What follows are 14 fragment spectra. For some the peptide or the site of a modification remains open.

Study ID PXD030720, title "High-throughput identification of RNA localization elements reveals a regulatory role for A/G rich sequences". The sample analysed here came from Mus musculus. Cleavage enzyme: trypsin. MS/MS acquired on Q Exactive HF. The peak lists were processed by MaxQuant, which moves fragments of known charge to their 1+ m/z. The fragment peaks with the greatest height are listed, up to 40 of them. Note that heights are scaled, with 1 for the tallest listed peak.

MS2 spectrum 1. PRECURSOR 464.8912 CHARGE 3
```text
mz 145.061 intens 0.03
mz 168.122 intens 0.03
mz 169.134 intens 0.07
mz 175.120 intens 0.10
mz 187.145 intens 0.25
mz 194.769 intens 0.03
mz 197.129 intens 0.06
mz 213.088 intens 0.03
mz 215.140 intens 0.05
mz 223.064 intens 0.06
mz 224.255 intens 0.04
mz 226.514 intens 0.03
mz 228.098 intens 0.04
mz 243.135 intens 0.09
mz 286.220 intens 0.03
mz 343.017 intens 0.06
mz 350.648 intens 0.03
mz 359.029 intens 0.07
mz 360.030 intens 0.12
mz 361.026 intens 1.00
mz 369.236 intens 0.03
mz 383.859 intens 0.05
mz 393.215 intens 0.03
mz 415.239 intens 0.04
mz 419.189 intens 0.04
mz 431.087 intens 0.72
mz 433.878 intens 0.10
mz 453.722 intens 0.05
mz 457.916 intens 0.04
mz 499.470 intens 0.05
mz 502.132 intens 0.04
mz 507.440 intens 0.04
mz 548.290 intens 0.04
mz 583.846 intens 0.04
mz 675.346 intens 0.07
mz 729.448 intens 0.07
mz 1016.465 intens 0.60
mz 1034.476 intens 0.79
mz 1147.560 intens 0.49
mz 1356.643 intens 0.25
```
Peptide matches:
- GSTIETEQKEDR [0.99]
Intensity explained: 37% | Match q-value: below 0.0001 | Organism: Mus musculus
Assigned peaks:
ion	m/z
b2	145.061
y1	175.120
b3-18	228.098
y3	419.189
y5	675.346
y8-18	1016.465
y8	1034.476
y9	1147.560

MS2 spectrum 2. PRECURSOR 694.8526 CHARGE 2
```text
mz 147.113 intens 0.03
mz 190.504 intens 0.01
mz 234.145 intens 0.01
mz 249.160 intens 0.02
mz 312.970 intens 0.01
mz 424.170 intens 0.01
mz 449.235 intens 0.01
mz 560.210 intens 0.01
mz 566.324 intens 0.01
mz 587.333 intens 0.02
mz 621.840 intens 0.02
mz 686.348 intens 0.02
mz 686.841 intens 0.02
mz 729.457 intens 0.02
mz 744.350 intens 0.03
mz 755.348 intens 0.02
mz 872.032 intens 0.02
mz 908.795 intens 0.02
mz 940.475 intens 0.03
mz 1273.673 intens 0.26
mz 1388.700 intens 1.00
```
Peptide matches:
- DTREELPVNTSK [0.90]
Intensity explained: 87% | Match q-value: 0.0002 | Organism: Mus musculus
Assigned peaks:
ion	m/z
y1	147.113
y2	234.145
y4	449.235
precursor-17^2+	686.348
b6	744.350
b8	940.475
y11	1273.673
precursor	1388.700

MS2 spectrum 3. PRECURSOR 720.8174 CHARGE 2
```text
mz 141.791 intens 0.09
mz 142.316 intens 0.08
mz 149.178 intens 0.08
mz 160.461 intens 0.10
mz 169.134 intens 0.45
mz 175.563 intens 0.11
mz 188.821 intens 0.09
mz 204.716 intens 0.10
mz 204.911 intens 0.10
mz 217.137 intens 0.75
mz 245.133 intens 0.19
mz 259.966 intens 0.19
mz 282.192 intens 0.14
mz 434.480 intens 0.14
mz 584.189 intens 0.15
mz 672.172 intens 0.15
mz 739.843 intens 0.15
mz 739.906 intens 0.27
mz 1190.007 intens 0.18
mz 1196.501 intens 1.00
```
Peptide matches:
- LMENLSFDDDNK [0.60]
Assigned peaks:
ion	m/z
a2	217.137
b2	245.133
y10	1196.501

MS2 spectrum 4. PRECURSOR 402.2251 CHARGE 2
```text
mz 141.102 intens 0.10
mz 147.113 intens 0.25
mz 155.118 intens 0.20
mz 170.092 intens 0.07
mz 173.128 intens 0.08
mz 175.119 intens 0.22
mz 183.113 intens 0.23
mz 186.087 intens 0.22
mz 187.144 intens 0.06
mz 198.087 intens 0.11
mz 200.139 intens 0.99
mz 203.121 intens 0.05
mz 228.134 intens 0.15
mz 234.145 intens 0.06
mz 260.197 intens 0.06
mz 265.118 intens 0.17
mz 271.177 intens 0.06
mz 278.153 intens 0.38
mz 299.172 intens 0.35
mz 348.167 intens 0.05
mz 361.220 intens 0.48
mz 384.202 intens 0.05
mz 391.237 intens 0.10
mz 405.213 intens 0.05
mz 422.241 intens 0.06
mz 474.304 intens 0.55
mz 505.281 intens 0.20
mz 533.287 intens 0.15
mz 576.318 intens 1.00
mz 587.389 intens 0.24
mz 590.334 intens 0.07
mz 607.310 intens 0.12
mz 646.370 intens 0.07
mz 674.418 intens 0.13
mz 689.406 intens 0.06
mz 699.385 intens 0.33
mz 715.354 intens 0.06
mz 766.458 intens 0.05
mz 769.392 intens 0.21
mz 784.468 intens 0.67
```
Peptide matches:
- NIANIMK [0.99]
Intensity explained: 44% | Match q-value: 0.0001 | Organism: Mus musculus
Assigned peaks:
ion	m/z
y1	147.113
AN internal	186.087
a2	200.139
b2	228.134
a3	271.177
y2	278.153
b3	299.172
y3	391.237
y4	505.281
y5	576.318
y6	689.406

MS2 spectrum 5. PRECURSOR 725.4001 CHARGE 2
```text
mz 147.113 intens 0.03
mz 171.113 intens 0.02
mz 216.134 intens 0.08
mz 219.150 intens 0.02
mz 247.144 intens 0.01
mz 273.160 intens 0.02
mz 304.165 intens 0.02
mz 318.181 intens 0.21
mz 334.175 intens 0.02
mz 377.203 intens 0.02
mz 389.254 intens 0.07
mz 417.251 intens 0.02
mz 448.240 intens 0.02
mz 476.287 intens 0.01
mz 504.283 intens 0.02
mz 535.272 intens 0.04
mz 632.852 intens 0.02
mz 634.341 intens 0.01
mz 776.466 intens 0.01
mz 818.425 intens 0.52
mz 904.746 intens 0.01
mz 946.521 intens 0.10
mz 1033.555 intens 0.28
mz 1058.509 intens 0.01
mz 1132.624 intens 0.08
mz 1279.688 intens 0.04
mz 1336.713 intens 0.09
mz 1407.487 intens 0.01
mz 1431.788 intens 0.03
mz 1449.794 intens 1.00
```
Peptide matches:
- LGFVSKPSVSATEK [0.99]
Intensity explained: 96% | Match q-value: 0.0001 | Organism: Mus musculus
Assigned peaks:
ion	m/z
y1	147.113
b2	171.113
SK internal	216.134
FV-28 internal	219.150
FV internal	247.144
GFV internal	304.165
b3	318.181
FVS internal	334.175
y3	377.203
a4	389.254
b4	417.251
y4	448.240
a5	476.287
b5	504.283
y5	535.272
y6	634.341
y8	818.425
y9	946.521
y10	1033.555
y11	1132.624
y12	1279.688
y13	1336.713
precursor	1449.794

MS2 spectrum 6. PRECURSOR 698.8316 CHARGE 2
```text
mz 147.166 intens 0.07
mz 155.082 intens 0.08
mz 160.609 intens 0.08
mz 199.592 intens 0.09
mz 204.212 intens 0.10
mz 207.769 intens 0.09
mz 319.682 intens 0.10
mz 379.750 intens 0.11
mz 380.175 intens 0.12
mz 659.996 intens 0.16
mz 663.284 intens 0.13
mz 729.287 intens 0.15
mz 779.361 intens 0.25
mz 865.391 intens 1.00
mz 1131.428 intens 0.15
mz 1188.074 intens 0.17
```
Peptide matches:
- M[Oxidation]RDIMNSEEKK [0.35]
- MRDIM[Oxidation]NSEEKK [0.20]
Assigned peaks, taking the likeliest candidate:
ion	m/z
b5	663.284
y7	865.391

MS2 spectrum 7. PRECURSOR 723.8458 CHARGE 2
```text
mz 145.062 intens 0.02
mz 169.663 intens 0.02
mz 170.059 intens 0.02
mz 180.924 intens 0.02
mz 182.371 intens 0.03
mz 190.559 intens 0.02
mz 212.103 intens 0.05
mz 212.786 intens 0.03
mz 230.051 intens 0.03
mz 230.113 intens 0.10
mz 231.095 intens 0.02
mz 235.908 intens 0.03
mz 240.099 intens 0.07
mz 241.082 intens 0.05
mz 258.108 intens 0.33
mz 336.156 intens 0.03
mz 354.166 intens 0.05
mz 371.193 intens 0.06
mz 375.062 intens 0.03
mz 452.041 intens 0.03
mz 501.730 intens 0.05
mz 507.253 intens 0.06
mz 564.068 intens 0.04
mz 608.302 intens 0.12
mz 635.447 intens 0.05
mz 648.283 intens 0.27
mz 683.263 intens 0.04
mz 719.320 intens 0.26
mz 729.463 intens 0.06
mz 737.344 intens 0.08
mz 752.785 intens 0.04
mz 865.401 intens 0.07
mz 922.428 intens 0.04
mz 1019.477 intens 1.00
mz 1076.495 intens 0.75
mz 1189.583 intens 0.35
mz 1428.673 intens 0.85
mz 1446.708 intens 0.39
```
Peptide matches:
- QELGPGQETGTSSR [0.99]
Intensity explained: 58% | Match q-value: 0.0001 | Organism: Mus musculus
Assigned peaks:
ion	m/z
GPG internal	212.103
a2	230.113
b2-18	240.099
b2-17	241.082
b2	258.108
b3-17	354.166
b3	371.193
y10-17^2+	501.730
y5	507.253
y6	608.302
y7	737.344
y8	865.401
y9	922.428
y10	1019.477
y11	1076.495
y12	1189.583

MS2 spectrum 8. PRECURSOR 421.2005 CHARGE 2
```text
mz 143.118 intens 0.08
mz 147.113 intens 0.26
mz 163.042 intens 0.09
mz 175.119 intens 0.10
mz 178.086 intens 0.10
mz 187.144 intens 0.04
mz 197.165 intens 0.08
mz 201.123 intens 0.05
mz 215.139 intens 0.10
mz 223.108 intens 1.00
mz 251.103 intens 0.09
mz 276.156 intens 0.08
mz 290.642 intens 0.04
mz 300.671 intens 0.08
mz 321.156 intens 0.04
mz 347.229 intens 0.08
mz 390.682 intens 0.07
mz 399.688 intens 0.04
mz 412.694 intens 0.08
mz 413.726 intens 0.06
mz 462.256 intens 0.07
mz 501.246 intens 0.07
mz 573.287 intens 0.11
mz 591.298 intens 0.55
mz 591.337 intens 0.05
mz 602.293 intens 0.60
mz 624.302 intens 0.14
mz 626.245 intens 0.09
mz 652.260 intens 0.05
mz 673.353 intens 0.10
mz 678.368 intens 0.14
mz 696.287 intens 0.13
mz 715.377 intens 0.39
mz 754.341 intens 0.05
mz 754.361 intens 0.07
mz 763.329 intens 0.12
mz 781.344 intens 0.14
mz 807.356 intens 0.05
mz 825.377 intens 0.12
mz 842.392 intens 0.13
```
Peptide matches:
- SYEDSIK [0.99]
Intensity explained: 40% | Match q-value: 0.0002 | Organism: Mus musculus
Assigned peaks:
ion	m/z
y1	147.113
SI internal	201.123
a2	223.108
b2	251.103
y3	347.229
y4	462.256
y5-18	573.287
y5	591.298
y6	754.361

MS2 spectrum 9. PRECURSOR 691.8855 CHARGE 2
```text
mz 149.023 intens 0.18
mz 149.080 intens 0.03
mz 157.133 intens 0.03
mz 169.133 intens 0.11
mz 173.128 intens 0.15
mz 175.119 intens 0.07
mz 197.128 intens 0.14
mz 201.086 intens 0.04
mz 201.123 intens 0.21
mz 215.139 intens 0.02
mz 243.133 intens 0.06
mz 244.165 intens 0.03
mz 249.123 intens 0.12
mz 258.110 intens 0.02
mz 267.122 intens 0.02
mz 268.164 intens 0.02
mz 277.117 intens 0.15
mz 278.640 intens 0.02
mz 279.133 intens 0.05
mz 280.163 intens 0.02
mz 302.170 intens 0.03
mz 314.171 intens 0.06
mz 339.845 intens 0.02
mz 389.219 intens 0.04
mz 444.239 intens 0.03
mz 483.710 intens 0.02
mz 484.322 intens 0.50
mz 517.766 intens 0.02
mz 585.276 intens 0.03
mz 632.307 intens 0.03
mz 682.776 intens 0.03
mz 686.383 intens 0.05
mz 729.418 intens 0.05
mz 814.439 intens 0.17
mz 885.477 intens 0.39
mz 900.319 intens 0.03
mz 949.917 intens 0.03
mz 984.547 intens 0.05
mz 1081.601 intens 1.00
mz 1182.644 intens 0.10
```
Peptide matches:
- TLSAAARRSFFR [0.90]
Intensity explained: 31% | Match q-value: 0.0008 | Organism: Mus musculus
Assigned peaks:
ion	m/z
y1	175.119
b2-18	197.128
b2	215.139
b3	302.170
b5	444.239
y9	1081.601

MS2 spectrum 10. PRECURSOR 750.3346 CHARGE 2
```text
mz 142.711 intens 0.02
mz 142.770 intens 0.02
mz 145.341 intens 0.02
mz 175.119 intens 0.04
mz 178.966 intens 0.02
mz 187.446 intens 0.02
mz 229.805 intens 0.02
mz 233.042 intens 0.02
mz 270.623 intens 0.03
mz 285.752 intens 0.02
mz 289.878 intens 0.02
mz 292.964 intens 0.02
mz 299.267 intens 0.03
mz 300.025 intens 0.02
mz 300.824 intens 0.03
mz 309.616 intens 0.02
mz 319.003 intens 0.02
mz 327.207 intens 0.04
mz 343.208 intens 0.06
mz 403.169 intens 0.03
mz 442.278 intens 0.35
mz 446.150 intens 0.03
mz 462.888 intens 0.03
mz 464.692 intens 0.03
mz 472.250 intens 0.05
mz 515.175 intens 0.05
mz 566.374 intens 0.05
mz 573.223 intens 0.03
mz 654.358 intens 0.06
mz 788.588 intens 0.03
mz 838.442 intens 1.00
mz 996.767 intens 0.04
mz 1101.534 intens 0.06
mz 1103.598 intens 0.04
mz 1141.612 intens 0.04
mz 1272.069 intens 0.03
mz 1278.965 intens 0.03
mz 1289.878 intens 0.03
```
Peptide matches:
- EDSNSEPSPDPAVR [0.90]
Intensity explained: 62% | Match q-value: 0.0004 | Organism: Mus musculus
Assigned peaks:
ion	m/z
y1	175.119
y4	442.278
b4	446.150
b5-18	515.175
y6	654.358
y8	838.442

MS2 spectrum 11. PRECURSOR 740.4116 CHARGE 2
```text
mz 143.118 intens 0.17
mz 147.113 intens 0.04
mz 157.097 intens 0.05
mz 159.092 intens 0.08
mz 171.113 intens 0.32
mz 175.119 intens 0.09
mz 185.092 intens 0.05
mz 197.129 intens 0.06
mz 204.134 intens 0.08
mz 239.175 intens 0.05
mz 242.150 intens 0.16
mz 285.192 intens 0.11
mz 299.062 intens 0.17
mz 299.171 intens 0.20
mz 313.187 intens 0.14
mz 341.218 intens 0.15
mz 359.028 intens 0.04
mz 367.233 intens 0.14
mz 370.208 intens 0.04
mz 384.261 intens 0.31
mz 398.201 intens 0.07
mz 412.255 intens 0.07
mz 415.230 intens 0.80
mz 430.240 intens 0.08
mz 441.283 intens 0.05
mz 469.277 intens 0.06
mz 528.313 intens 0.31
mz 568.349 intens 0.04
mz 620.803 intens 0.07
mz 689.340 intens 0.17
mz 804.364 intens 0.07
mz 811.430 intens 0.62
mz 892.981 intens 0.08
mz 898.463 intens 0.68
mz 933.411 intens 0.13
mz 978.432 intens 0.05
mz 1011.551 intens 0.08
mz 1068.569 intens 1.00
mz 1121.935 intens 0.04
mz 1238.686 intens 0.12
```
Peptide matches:
- VAAGLGLSPADLPNGK [0.99]
Intensity explained: 77% | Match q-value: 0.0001 | Organism: Mus musculus
Assigned peaks:
ion	m/z
a2	143.118
y1	147.113
SP-28 internal	157.097
b2	171.113
SP internal	185.092
y2	204.134
b3	242.150
b4	299.171
AAGL internal	313.187
GLGL internal	341.218
a5	384.261
y4-17	398.201
b5	412.255
y4	415.230
a6	441.283
b6	469.277
y5	528.313
y8	811.430
y9	898.463
y10	1011.551
y11	1068.569

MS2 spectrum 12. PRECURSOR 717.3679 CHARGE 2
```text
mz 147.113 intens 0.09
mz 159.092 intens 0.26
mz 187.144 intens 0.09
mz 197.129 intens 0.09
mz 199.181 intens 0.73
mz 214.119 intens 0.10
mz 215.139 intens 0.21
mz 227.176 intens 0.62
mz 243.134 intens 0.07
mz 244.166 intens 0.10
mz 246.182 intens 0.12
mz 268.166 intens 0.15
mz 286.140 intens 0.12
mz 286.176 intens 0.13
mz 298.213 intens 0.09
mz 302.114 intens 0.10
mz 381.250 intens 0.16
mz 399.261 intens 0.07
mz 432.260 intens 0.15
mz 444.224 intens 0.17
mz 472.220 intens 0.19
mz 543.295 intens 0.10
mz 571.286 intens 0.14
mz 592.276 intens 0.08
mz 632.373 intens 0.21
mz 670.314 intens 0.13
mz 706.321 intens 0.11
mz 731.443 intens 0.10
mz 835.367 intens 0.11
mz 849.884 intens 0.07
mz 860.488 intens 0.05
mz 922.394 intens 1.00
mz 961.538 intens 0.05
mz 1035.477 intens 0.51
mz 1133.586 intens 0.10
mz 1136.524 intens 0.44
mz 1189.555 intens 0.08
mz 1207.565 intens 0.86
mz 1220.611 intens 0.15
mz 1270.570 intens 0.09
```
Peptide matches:
- ILATLSENNMEAK [0.99]
Intensity explained: 68% | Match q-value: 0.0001 | Organism: Mus musculus
Assigned peaks:
ion	m/z
y1	147.113
TL-28 internal	187.144
TL-18 internal	197.129
a2	199.181
TL internal	215.139
b2	227.176
LAT-18 internal	268.166
LAT internal	286.176
b3	298.213
b4-18	381.250
b4	399.261
y5	592.276
y6	706.321
y7	835.367
y8	922.394
y9	1035.477
y10	1136.524
y11-18	1189.555
y11	1207.565

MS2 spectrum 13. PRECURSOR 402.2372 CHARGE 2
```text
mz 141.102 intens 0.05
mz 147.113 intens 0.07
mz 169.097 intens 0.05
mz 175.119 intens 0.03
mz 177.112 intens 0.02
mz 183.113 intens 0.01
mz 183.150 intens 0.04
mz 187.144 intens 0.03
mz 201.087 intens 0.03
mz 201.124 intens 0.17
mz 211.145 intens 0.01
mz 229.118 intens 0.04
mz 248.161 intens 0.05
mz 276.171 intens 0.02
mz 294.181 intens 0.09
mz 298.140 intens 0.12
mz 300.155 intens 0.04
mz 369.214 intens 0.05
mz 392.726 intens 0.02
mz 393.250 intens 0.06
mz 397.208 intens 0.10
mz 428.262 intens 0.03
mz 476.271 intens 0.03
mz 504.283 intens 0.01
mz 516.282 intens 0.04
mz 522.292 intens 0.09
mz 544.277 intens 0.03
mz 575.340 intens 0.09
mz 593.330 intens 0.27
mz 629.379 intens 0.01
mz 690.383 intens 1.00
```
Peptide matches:
- LPAEVFK [0.99]
Intensity explained: 85% | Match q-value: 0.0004 | Organism: Mus musculus
Assigned peaks:
ion	m/z
PA-28 internal	141.102
y1	147.113
PA internal	169.097
a2	183.150
AE internal	201.087
EV-28 internal	201.124
b2	211.145
EV internal	229.118
y2-18	276.171
y2	294.181
PAE internal	298.140
AEV internal	300.155
y3	393.250
PAEV internal	397.208
y4-18	504.283
y4	522.292
PAEVF internal	544.277
y5	593.330
y6	690.383

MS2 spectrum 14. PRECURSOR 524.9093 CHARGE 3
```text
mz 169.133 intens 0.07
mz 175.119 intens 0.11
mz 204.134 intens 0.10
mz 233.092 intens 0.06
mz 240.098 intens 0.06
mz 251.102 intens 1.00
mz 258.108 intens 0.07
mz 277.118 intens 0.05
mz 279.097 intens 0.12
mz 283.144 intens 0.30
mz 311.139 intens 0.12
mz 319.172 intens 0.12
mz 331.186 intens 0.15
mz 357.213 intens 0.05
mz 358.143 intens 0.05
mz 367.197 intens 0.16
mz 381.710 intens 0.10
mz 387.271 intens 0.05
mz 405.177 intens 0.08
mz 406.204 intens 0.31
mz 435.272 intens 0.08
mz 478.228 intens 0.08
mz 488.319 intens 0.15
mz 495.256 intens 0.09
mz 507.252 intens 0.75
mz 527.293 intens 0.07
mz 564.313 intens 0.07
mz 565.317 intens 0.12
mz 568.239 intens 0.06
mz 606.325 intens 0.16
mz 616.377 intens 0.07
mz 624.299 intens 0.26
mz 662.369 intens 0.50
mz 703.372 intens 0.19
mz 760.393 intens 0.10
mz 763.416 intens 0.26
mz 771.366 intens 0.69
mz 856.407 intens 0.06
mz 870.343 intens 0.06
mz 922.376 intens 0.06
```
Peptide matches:
- FYEQMNGPVTSGSR [0.99]
Intensity explained: 33% | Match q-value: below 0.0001 | Organism: Mus musculus
Assigned peaks:
ion	m/z
y1	175.119
a2	283.144
b2	311.139
y3	319.172
y4	406.204
y5	507.252
b4	568.239
y6	606.325
y7	703.372
y8	760.393
b7	870.343